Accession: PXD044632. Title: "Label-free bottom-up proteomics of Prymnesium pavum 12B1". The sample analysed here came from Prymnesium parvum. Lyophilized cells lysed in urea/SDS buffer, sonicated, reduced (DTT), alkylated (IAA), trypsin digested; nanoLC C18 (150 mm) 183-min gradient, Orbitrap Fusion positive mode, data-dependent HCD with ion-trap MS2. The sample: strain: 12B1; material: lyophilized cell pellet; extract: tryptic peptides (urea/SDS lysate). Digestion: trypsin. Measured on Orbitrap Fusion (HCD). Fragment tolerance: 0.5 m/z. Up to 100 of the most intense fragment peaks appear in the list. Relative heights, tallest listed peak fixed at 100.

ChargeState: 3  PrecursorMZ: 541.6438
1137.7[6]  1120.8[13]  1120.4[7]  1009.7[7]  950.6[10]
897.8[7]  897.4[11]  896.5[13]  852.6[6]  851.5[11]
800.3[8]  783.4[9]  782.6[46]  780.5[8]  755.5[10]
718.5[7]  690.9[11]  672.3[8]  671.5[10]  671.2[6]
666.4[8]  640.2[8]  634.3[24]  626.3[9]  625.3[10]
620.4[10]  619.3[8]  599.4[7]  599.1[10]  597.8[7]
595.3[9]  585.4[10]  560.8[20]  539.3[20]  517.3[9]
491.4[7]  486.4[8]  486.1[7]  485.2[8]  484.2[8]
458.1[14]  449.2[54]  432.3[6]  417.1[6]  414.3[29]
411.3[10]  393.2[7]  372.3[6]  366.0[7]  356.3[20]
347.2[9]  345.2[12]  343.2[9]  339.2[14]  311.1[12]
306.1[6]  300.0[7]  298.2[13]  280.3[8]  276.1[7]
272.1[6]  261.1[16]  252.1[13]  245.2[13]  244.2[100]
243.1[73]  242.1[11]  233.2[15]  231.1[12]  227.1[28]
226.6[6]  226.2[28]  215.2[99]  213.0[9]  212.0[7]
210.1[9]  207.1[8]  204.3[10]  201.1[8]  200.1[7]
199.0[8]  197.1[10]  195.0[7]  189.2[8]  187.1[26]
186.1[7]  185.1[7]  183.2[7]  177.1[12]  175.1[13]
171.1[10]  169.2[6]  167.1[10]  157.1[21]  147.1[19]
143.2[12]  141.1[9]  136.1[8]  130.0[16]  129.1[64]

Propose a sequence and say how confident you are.
* IELFSGGHPVTLKPK | 99%

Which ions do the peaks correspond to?
y1-18 = 129.1; y1 = 147.1; a2 = 215.2; y2-18 or b2-17 = 226.2; y2-17 = 227.1; b2 = 243.1; y2 = 244.2; b3 = 356.3; y3 = 372.3; y10(2+) = 517.3; y11(2+) or b11-18(2+) = 560.8; y12(2+) = 634.3; y13(2+) or b13(2+) = 690.9; y14(2+) = 755.5; y7 = 782.6; y11 = 1120.8

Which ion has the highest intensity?
Assignment for m/z 244.2: y2, i.e. the last 2 residues (PK), charge 1+.

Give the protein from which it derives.
Isocitrate dehydrogenase (NADP(+)) (AB1Y20_004663, A0AB34IZW7), residues 212 to 226.

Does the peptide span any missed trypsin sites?
Zero.

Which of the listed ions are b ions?
b2 and b3.